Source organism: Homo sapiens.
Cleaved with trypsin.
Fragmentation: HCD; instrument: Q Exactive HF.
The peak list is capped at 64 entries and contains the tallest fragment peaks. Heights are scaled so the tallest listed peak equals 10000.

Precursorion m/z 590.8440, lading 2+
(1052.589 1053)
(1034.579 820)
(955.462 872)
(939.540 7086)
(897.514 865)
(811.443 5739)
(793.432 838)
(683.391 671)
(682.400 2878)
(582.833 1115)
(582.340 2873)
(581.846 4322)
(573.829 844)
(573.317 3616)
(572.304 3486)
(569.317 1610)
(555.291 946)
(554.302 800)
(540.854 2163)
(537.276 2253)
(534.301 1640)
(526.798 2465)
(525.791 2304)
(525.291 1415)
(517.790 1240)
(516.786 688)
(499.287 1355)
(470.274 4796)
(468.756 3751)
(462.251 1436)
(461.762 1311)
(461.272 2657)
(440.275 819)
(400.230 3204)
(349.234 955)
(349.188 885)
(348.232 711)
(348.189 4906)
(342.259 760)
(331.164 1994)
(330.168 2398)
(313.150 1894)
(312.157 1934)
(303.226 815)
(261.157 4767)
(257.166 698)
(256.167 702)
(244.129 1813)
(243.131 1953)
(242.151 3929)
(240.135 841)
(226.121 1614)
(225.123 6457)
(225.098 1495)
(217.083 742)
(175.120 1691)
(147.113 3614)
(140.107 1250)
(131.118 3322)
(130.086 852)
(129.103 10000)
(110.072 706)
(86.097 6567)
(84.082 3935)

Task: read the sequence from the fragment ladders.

Precursor record: m/z 590.8440 | charge 2+ | neutral mass 1179.673 Da.

Reading the y ions from the C-terminus, with water plus a proton (19.018) as the start:
y1 147.113: +128.095 = K
y3 440.275: +293.162 = a gap consistent with H + R
y4 569.317: +129.042 = E
y5 682.400: +113.083 = L/I
y6 811.443: +129.043 = E
y7 939.540: +128.097 = K
What is left from the last y ion to MH+: 241.14 = a gap consistent with L/I + Q

b series from the N-terminal end, starting value H+ (1.007):
b2 242.151: +241.144 = a gap consistent with L/I + Q
b4 499.287: +257.136 = a gap consistent with A + W, or E + K, or R + T
b(n) 897.514: +398.227 = an unread stretch
b(n) 1034.579: +137.065 = H
From the last b ion to the whole peptide (MH+ - H2O): 128.09 = K

The complement of y 440.275 lies 156.10 from b 897.514: R

Combined: <gap 241.144>KELERHK. These steps give only the mass of each gap. Any L could be I.

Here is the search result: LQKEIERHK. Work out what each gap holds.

The gap of 241.144 is LQ, calculated 241.143.
Whole peptide: calculated 1179.672 Da, measured 1179.673.

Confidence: very high
Peak annotations:
84.082  immonium K-NH3
86.097  immonium L/I
110.072  immonium H
129.103  y1-H2O
130.086  y1-NH3
147.113  y1
225.123  b2-NH3
242.151  b2
440.275  y3
461.272  y7-H2O++
461.762  y7-NH3++
470.274  y7++
499.287  b4
517.790  b8++
525.791  y8-NH3++
534.301  y8++
569.317  y4
581.846  precursor-H2O++
682.400  y5
793.432  y6-H2O
811.443  y6
897.514  b7
939.540  y7
1034.579  b8